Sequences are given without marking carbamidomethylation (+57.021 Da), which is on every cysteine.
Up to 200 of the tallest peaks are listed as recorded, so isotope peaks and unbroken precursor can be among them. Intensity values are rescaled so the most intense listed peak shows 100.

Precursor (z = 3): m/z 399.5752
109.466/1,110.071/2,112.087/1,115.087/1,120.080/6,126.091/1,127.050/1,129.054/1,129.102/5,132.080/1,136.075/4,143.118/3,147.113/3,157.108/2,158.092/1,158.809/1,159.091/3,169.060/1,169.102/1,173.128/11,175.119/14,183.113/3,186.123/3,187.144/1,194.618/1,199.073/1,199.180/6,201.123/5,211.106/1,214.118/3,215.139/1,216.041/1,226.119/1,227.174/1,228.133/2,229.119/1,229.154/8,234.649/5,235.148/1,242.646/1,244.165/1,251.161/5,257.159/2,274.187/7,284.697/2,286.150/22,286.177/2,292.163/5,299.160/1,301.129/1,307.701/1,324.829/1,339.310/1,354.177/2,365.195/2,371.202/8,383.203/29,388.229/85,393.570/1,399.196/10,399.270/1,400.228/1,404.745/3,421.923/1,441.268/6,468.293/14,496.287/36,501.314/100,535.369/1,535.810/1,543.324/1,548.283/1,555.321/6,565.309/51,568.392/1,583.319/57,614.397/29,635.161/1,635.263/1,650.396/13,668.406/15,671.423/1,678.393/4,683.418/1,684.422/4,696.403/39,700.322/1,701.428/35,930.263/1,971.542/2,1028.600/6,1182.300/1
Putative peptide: REPLSLINVR
Chance of being right: 99%
Modified residues: none
Theoretical neutral mass: 1195.7037 Da
Precursor error: +0.1 ppm
Intensity explained: 84%
Bonds covered: 8 of 9
Protein: Serine/threonine-protein phosphatase PGAM5, mitochondrial (PGAM5, Q96HS1)
Protein's organism: Homo sapiens
Neutral mass: 1195.704 Da
Annotated peaks:
112.087: Imm-R-NH3
157.108: y1-H2O
158.092: y1-NH3
173.128: int LS-CO
175.119: y1
183.113: int LS-H2O
186.123: int NV-CO
194.618: y3++
199.180: int LI-CO
201.123: int LS
214.118: int NV
227.174: int LI
228.133: int IN
242.646: y4-NH3++
251.161: y4++
257.159: y2-NH3
274.187: y2
286.150: b2
292.163: b5++
307.701: y5++
365.195: b3-H2O
371.202: y3-NH3
383.203: b3
388.229: y3
393.570: prec-H2O+++
468.293: a4
496.287: b4
501.314: y4
555.321: a5
565.309: b5-H2O
583.319: b5
614.397: y5
668.406: a6
678.393: b6-H2O
683.418: y6-H2O
696.403: b6
701.428: y6

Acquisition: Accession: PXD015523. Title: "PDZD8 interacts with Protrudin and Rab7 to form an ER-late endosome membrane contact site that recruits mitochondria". Species sampled: Homo sapiens. Sample details: strain: HCT116; material: cells; treatment: DSP crosslinking; extract: immunoprecipitation, on-bead tryptic digest. Peptides were produced with trypsin as the protease. Run on Q Exactive Plus. Fragment peaks have been charge-reduced to 1+ wherever their charge could be determined.